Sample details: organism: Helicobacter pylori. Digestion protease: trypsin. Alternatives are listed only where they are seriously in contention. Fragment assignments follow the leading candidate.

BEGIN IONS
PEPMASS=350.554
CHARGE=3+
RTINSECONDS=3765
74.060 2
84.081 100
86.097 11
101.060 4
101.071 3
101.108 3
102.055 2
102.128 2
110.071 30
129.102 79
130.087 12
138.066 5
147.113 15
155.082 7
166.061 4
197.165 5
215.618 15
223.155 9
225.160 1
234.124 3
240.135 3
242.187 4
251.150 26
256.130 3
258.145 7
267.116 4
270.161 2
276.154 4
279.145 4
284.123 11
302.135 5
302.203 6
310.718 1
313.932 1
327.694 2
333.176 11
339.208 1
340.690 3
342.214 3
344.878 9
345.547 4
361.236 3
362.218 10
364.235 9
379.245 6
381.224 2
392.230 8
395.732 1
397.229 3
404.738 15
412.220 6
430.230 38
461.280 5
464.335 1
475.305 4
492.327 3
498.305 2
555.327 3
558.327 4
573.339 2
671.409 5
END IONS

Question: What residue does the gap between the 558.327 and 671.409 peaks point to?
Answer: The match is leucine or isoleucine (L/I): gap 113.082, residue mass 113.084.

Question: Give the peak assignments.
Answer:
y1 +K: 147.113
y1(2+): 74.060
y2 +E: 276.154
y3 +G: 333.176
y4 +P: 430.230
y4(2+): 215.618
y5 +K: 558.327
y6 +L: 671.409
y7(2+) +H: 404.738
y7(3+): 270.161
y8(2+) +L: 461.280
b2 +KL: 242.187
b3 +H: 379.245
b4 +L: 492.327
b5(2+) +K: 310.718
y1-H2O: 129.102
y1-NH3: 130.087
y2-H2O: 258.145
y4-H2O: 412.220
y6-NH3(2+): 327.694
y7-H2O(2+): 395.732
b2-NH3: 225.160
b3-H2O: 361.236
b3-NH3: 362.218
b4-NH3: 475.305
b5-NH3(2+): 302.203
a1: 101.108
a4: 464.335
parent-NH3(3+): 344.878
PG internal: 155.082
LH-CO internal: 223.155
LH internal: 251.150
PGE internal: 284.123
LHL internal: 364.235
immonium K-NH3: 84.081
immonium L/I: 86.097
immonium E: 102.055
immonium H: 110.071

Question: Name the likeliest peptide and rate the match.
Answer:
* KLHLKPGEK, 0.99